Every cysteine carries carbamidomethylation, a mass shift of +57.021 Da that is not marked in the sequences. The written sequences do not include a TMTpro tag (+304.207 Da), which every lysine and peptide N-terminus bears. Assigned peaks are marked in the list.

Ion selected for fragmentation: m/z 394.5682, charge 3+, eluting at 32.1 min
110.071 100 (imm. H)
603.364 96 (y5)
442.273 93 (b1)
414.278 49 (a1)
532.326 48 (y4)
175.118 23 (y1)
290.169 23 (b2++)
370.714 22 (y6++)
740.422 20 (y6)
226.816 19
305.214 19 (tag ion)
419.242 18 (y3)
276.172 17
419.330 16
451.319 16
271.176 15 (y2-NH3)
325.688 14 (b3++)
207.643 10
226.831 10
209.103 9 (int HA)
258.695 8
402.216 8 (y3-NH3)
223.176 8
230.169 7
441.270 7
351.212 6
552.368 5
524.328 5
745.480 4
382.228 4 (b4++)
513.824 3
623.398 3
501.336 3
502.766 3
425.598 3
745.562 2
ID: HHAIMLR
Posterior probability: 0.75
Lower-ranked matches: HHALMLR (confidence 0.20)
Neutral mass: 1180.683 Da

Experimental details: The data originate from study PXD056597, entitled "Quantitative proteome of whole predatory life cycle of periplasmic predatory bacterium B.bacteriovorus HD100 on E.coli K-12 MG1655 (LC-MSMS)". Source species: Bdellovibrio bacteriovorus HD100. Sample details: strain: HD100 and K-12 MG1655; material: cell pellet; genotype: wild type; medium: Ca/HEPES buffer. For digestion, trypsin was used. The mass spectrometer used for acquisition was Orbitrap Fusion Lumos.